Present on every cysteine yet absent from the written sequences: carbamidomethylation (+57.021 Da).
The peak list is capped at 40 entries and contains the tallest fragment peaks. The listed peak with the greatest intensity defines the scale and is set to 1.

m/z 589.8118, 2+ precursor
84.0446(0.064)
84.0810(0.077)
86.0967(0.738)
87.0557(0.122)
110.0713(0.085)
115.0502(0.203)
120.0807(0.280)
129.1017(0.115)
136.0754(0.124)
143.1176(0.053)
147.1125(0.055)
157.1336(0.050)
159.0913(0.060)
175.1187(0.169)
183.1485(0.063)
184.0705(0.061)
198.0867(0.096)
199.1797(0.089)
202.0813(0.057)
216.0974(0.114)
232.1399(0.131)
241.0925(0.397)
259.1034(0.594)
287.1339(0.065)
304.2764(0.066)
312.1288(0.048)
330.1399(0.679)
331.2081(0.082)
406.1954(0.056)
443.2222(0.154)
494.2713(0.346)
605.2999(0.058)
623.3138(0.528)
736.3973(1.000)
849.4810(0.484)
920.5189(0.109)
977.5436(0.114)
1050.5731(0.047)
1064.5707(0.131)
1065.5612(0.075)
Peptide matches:
  GGSQLSHHSLR 90%
Modified residues: none
Elemental formula: C48H79N19O16
Calculated monoisotopic mass: 1177.5952 Da
Precursor mass error: +11.7 ppm
Explained intensity: 55%
Bonds covered: 5 of 10
Observed mass: 1177.609 Da
Assignments: 84.0446 Q-NH3 immonium; 86.0967 L/I immonium; 87.0557 a2; 110.0713 H immonium; 115.0502 b2; 175.1187 y1; 184.0705 b3-H2O; 198.0867 internal SQ-H2O; 202.0813 b3; 216.0974 internal SQ; 312.1288 b4-H2O; 330.1399 b4; 443.2222 b5; 736.3973 y6; 849.4810 y7; 977.5436 y8; 1064.5707 y9

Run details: Digestion enzyme: trypsin. Analysis was carried out on Q Exactive.